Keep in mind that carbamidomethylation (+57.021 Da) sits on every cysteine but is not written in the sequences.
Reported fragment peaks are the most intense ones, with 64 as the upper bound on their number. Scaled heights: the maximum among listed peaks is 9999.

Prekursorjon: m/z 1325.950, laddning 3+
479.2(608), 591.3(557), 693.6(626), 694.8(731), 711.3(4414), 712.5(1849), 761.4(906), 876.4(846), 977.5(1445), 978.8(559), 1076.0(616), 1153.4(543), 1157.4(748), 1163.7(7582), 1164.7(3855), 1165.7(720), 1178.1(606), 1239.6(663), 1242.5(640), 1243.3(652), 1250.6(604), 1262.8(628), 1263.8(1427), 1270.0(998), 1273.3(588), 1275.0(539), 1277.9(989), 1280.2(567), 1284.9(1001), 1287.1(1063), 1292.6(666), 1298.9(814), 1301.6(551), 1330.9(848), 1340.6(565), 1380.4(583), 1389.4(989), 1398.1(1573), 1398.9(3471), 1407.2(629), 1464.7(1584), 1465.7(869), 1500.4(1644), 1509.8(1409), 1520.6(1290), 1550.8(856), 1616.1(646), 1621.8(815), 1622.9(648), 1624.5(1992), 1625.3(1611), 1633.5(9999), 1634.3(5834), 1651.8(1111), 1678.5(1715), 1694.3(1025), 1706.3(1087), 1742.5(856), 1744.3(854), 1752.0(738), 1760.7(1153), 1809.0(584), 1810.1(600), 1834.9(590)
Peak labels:
ion	m/z
y5	591.3
b7	711.3
b7 M+1	712.5
y7	761.4
y8	876.4
y9	977.5
y22 2+	1178.1
y11	1262.8
y25 2+	1298.9
b13	1380.4
b28-H2O 2+ or y27-H2O 2+	1398.1
y13	1464.7
y13 M+1	1465.7
b29 2+	1500.4
b30 2+	1550.8
b16	1621.8
b16 M+1	1622.9
y31-H2O 2+	1624.5
y31 2+	1633.5
y15	1752.0
y16	1809.0
y16 M+1	1810.1
b36-H2O 2+	1834.9
Rank 1: MTPQPGVPPEECGAAVAAESSTGTWTTVWTDGLTSLDR
Chance of being right: 90%
Formula: C170H263N45O61S2
Monoisotopic mass: 3974.8302 Da
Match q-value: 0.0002
Neutral mass: 3974.828 Da
Order taken from the database: M1-V7, P8-G13, A14-V16, A17-T22, T24-W25, V28-W29, G32-L33, T34-R38

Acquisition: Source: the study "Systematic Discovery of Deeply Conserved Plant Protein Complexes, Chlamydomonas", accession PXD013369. In terms of species, the sample is from Chlamydomonas reinhardtii. The sample: run type: fraction series; strain: UTEX 2337 (cell wall-less); material: whole cells; extract: nuclear extract (CelLytic PN kit); method: size exclusion fractionation (BioSep-SEC-s4000), Orbitrap Fusion; fraction: 27. The protein sample was treated with trypsin for digestion. Fragments were measured at unit resolution, so match them within 0.5 m/z.